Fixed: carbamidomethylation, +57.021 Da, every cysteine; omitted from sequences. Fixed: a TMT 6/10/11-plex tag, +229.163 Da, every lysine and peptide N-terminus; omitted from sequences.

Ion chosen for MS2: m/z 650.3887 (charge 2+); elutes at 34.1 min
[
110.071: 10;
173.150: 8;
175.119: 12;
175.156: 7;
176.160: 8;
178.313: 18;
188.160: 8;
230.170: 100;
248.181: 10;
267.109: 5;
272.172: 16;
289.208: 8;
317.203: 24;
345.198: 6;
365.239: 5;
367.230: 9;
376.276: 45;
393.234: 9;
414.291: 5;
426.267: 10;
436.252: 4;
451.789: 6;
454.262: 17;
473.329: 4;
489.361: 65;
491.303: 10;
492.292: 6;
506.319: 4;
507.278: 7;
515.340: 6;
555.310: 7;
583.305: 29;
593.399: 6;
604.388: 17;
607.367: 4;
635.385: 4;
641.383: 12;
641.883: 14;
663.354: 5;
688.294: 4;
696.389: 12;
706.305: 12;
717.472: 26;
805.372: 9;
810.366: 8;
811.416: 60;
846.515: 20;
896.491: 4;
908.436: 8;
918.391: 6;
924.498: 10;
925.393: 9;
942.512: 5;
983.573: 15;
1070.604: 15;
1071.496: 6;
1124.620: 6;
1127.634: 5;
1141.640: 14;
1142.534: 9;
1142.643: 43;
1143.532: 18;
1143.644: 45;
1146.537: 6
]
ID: SHELDLK
ID confidence: 99%
Also possible: none
PTMs: only the fixed ones
Molecular formula: C52[13C]8H100N12[15N]2O17
Monoisotopic mass: 1298.7600 Da
Precursor error: +2.2 ppm
Share of listed intensity explained: 56%
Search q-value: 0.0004
Observed mass: 1298.763 Da
Order not shown by the fragments: none
Labelled peaks:
110.071  imm. H
230.170  intact tag
267.109  int. HE
289.208  a1
317.203  b1
376.276  y1
426.267  a2
436.252  b2-H2O
454.262  b2
489.361  y2
492.292  y6(2+)
555.310  a3
583.305  b3
604.388  y3
641.383  prec-H2O(2+)
641.883  prec-H2O(2+) 13C
696.389  b4
717.472  y4
811.416  b5
846.515  y5
924.498  b6
983.573  y6
Another precursor seems to contribute: YNMGDDK [z=2] - y2 491.303, b2 507.278, y4 663.354, b5 810.366, y6 908.436, b6 925.393

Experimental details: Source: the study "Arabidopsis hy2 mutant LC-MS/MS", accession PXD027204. Sample species: Arabidopsis thaliana. The protease used was trypsin. The spectra come from Orbitrap Fusion Lumos, and fragmentation was by HCD.